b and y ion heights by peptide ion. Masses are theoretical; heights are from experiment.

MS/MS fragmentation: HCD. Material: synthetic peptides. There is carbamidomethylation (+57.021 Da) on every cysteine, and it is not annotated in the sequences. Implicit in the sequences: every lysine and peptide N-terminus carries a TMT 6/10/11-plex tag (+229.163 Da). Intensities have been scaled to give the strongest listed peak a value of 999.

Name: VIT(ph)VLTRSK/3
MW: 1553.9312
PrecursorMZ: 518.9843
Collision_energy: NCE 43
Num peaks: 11
310.208 60 y_3^2
329.239 689 b_1
360.732 80 y_4^2
376.276 390 y_1
417.274 90 y_5^2
442.323 360 b_2
463.308 999 y_2
466.808 190 y_6^2
619.409 50 y_3
720.457 50 y_4
833.541 60 y_5

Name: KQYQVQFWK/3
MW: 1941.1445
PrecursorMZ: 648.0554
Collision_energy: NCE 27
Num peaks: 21
294.218 40 b_1^2
355.215 30 y_3^2
358.247 90 b_2^2
376.276 280 y_1
419.245 30 y_4^2
439.779 180 b_3^2
503.808 629 b_4^2
553.342 749 b_5^2
562.355 360 y_2
587.428 40 b_1
617.371 999 b_6^2
690.906 579 b_7^2
709.423 430 y_3
715.487 30 b_2
783.945 120 b_8^2
837.482 260 y_4
936.550 140 y_5
1006.609 30 b_4
1064.609 30 y_6
1105.677 40 b_5
1227.672 20 y_7

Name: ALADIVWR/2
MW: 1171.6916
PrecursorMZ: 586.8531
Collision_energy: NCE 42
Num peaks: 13
175.119 450 y_1
301.207 240 b_1
361.198 80 y_2
414.291 100 b_2
460.267 30 y_3
485.328 90 b_3
573.351 480 y_4
600.355 999 b_4
688.378 20 y_5
713.440 320 b_5
759.415 60 y_6
812.508 140 b_6
872.499 80 y_7

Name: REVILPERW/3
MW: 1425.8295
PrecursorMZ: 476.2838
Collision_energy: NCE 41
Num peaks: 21
193.639 340 b_1^2
205.097 80 y_1
258.161 679 b_2^2
294.150 80 y_4^2
307.695 420 b_3^2
361.198 330 y_2
364.237 549 b_4^2
386.271 100 b_1
420.779 789 b_5^2
469.305 150 b_6^2
490.241 140 y_3
515.314 210 b_2
533.827 240 b_7^2
587.294 999 y_4
614.382 270 b_3
700.378 260 y_5
727.466 340 b_4
840.550 140 b_5
912.530 70 y_7
1041.573 50 y_8
1066.646 20 b_7

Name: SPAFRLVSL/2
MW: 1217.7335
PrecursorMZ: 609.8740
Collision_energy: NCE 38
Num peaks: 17
132.102 90 y_1
219.134 400 y_2
317.202 969 b_1
318.202 90 y_3
394.734 669 b_5^2
414.255 10 b_2
451.276 150 b_6^2
451.777 90 y_8^2
485.292 739 b_3
500.811 340 b_7^2
544.327 360 b_8^2
587.388 70 y_5
632.361 230 b_4
734.456 60 y_6
788.462 20 b_5
805.493 70 y_7
902.546 999 y_8

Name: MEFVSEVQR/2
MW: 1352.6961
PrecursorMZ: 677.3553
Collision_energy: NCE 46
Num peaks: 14
175.119 829 y_1
303.178 120 y_2
361.211 370 b_1
402.246 240 y_3
490.253 999 b_2
531.289 40 y_4
618.321 90 y_5
637.322 919 b_3
717.389 50 y_6
736.390 370 b_4
823.422 280 b_5
864.457 100 y_7
952.465 130 b_6
993.500 60 y_8